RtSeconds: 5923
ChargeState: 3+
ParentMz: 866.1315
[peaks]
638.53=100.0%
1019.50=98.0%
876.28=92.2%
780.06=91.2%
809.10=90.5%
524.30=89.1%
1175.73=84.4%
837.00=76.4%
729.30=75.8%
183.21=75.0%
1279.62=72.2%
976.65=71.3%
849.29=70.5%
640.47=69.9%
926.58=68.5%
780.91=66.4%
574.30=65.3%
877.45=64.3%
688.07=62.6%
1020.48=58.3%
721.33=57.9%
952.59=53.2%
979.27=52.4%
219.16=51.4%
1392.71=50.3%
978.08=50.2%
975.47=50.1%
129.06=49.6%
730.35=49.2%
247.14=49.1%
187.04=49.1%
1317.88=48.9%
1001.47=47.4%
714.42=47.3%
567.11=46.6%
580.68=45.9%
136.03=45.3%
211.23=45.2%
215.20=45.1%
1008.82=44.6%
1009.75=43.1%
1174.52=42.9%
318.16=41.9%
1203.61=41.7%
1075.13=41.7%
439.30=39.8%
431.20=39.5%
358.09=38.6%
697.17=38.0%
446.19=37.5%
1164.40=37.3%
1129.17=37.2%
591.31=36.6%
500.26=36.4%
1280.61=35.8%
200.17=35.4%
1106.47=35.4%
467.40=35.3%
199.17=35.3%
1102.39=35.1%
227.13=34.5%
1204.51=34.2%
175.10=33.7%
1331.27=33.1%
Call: VFALQPLDHEELELLQFQVTAR
Assignment confidence: very high
Theoretical neutral mass: 2595.3697 Da
Precursor error: +1.1 ppm
Bond coverage: 11 of 21
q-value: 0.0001
Source protein: Protocadherin alpha 2 (Pcdha2, Q91Y17)
Position in protein: 517-538
Ions assigned: 175.10 is y1, 446.19 is y4, 574.30 is y5, 721.33 is y6, 849.29 is y7, 1019.50 is y17 2+, 1175.73 is y20 2+, 247.14 is b2, 318.16 is b3, 431.20 is b4, 1279.62 is b11, 640.47 is b11 2+, 1392.71 is b12, 697.17 is b12 2+, 219.16 is a2, 1280.61 is b11 M+1

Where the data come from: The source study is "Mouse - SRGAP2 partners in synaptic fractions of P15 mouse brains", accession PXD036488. Derived from Mus musculus. Sample details: strain: Swiss; material: brain synaptic membrane fraction; time: postnatal day 15; extract: co-immunoprecipitation, on-bead tryptic digest. The protease used was trypsin. The instrument in this experiment was Orbitrap Fusion; ions were fragmented by HCD. Expect fragment mass errors of up to 0.5 m/z.